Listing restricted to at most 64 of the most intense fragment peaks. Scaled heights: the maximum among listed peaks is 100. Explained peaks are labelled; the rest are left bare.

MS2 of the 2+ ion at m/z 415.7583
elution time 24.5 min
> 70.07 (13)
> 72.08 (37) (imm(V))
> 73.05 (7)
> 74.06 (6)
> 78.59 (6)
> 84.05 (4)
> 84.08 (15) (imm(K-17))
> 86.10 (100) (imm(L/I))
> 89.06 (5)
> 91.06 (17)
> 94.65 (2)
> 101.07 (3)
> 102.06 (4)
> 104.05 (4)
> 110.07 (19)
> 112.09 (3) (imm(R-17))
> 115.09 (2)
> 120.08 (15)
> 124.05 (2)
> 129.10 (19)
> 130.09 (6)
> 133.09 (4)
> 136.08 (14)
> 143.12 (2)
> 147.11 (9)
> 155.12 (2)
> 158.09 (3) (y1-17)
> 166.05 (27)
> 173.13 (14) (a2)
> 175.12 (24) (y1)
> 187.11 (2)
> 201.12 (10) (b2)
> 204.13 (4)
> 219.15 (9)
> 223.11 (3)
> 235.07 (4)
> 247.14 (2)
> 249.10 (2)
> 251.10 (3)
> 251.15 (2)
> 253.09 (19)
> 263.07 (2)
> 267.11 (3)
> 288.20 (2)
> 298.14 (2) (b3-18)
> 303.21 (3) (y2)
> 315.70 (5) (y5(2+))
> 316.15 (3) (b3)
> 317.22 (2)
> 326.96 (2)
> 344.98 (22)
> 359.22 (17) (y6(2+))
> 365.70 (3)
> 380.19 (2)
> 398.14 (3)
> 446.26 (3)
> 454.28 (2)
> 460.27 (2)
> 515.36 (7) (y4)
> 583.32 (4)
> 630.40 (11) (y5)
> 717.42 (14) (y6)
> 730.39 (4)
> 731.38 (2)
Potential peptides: {"LSDVLKR": 0.98}
Modified residues: none; Chemical formula: C36H67N11O11; Calculated mass: 829.5022 Da; Matched intensity: 47%; Bonds covered: 5 of 6; Protein match: E3 ubiquitin-protein ligase TRIP12 (TRIP12, Q14669); Location: 996-1002; Species: Homo sapiens

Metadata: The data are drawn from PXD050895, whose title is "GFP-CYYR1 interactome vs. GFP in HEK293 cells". Material from Homo sapiens was analysed. The study asks which proteins interact with the previously uncharacterised protein CYYR1. HEK293 cells were transfected with GFP-CYYR1 or GFP alone, and lysates were purified on GFP-Trap resin and compared by label-free quantitative proteomics, with five biological replicates per condition. Conditions of this sample: strain: HEK293; material: cell lysate; extract: GFP-Trap affinity pull-down. The proteins had been digested by trypsin. Instrument: Q Exactive HF-X, HCD.